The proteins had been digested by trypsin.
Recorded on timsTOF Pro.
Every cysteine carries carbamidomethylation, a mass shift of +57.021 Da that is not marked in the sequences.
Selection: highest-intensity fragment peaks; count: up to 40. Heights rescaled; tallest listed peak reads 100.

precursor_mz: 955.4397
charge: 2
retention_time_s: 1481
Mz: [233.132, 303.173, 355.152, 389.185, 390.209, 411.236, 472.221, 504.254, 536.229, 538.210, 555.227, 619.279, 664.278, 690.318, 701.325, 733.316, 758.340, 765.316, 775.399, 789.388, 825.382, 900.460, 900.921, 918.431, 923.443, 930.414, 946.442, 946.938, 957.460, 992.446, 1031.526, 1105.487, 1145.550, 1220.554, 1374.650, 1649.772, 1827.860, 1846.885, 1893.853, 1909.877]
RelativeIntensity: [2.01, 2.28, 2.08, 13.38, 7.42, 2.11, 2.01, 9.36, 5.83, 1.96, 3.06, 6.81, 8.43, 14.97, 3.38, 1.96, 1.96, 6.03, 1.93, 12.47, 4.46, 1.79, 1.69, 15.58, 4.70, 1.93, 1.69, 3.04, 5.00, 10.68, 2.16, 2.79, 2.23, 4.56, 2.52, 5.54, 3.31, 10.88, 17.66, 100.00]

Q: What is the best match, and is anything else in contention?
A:
1. M(+15.99)IQM(+15.99)QTNLEVADNSGAR 99%

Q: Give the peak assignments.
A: a2 (233.13), y3 (303.17), b3 (389.19), y4 (390.21), b4-64 (472.22), y5 (504.25), b4 (536.23), y6 (619.28), b5 (664.28), y7 (690.32), b6-64 (701.33), b6 (765.32), y8 (789.39), y15^2+ (825.38), y9 (918.43), p-64^2+ (923.44), p-18^2+ (946.44), p-17^2+ (946.94), b8 (992.45), y10 (1031.53), y11 (1145.55), b10 (1220.55), y13 (1374.65), y15 (1649.77), p (1909.88)

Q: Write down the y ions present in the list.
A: y3, y4, y5, y6, y7, y8, y9, y10, y11, y13 and y15.

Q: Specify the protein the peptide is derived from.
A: Large ribosomal subunit protein uL14 (rplN, B8H4E4), residues 1 to 17.

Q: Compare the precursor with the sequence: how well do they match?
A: The calculated value is m/z 955.4408, and the resulting error is -1.1 ppm.

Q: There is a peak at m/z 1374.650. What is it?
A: The peak at m/z 1374.650 is the ion y13, which here means the last 13 residues (QTNLEVADNSGAR), charge 1+.